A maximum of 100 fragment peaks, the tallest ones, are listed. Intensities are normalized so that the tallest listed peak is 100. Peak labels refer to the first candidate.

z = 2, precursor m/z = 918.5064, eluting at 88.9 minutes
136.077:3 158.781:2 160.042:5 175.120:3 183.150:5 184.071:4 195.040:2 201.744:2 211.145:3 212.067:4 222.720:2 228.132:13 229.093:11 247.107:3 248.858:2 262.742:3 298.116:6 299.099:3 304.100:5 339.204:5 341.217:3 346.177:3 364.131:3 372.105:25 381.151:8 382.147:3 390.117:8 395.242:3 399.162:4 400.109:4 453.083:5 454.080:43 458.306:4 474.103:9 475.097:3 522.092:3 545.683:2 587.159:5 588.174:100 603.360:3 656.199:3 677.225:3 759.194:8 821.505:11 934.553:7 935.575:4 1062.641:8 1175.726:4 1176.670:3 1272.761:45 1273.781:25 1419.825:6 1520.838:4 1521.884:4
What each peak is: y1 (175.120), y4 (458.306), y9 (1062.641), y10 (1175.726), y11 (1272.761), y12 (1419.825), b2 (229.093), b2-NH3 (212.067), b3-H2O (298.116), b3-NH3 (299.099), b4-H2O (399.162), internal PIQ (339.204), internal TFP (346.177), imm. Y (136.077)
Possible peptides:
* NNSTFPIQLSYIGLIR - highly likely
Modifications: none; Calculated mass: 1834.9941 Da; Precursor mass error: +2.2 ppm; Source protein: Capsular polysaccharide biosynthesis protein Cps4G (cps4G, A0A0H2UNE9); Position in protein: 173-188; Precursor neutral mass: 1834.998 Da

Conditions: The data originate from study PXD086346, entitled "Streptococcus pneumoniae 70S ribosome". The origin of the sample is Streptococcus pneumoniae TIGR4. Sample details: strain: TIGR4; material: purified 70S ribosome; extract: in-gel trypsin digest, three gel slices. Enzyme: trypsin. Spectra from Q Exactive HF.